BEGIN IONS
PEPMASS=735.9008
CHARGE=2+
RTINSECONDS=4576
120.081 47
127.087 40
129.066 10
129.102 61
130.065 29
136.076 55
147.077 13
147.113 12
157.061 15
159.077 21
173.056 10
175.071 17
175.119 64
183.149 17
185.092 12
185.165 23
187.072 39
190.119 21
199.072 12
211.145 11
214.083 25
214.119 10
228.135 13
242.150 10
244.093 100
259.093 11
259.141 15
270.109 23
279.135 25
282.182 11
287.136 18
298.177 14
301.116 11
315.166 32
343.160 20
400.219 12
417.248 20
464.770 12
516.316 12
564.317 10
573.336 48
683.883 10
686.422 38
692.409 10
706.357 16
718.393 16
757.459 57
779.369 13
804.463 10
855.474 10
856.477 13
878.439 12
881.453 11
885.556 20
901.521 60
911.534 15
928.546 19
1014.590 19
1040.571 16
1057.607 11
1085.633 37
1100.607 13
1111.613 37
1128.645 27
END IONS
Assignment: DAGVAEK[Carbamyl]ALGVLER (confidence 90%)
Modified residues: carbamylation on K7 | Precursor mass error: +2.2 ppm | Share of listed intensity explained: 41% | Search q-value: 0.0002 | Protein: UBA domain-containing protein (PTSG_09002, F2ULX5) | Species: Salpingoeca rosetta | Measured neutral mass: 1469.787 Da | Order not shown by the fragments: D1-A2, E6-K7, L12-E13
Assigned peaks:
244.093: b3
175.119: y1
757.459: y7
573.336: y5
187.072: b2
686.422: y6
1111.613: y10-NH3
315.166: a4
1128.645: y10
159.077: a2
417.248: y3
343.160: b4
287.136: y2-NH3
1040.571: y9-NH3
911.534: y8-NH3
228.135: int(AGV)
400.219: y3-NH3
516.316: y4
1057.607: y9
242.150: int(ALG)

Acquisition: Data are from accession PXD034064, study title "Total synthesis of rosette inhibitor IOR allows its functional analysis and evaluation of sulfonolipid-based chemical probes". Enzyme used for proteolysis: trypsin.